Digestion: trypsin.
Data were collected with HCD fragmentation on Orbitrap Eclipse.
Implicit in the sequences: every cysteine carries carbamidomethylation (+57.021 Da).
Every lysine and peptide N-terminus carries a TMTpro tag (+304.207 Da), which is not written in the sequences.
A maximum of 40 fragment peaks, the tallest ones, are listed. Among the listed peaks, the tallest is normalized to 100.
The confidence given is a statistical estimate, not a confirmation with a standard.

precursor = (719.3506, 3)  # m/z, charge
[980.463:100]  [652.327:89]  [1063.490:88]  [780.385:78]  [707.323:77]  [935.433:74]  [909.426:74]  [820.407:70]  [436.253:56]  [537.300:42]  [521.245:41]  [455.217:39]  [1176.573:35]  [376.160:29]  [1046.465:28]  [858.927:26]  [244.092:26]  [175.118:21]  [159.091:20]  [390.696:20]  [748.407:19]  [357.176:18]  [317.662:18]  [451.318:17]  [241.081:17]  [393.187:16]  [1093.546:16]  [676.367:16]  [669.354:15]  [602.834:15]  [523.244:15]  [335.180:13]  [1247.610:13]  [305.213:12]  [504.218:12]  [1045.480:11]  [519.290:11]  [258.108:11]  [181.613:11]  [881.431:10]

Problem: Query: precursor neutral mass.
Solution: Multiplying (m/z − 1.00728) by 3 gives a neutral mass of 2155.030 Da.

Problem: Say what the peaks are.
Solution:
m/z 980.463: b6
m/z 652.327: b3
m/z 1063.490: y7
m/z 780.385: b4
m/z 707.323: y4
m/z 935.433: y6
m/z 909.426: b5
m/z 820.407: y5
m/z 436.253: b1
m/z 537.300: b2
m/z 521.245: y3
m/z 1176.573: y8
m/z 376.160: y2-NH3
m/z 1046.465: y7-NH3
m/z 244.092: int. DQ
m/z 175.118: y1
m/z 159.091: immonium W
m/z 357.176: int. IQD
m/z 393.187: y2
m/z 1093.546: b7
m/z 523.244: y7-H2O++
m/z 1247.610: y9
m/z 305.213: intact tag
m/z 504.218: y3-NH3
m/z 1045.480: y7-H2O
m/z 519.290: b2-H2O
m/z 258.108: int. QE
m/z 881.431: a5

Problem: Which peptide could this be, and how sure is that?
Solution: MTDQEAIQDLWQW[Dioxidation]R - 90%

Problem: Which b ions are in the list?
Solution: b1, b2, b3, b4, b5, b6 and b7.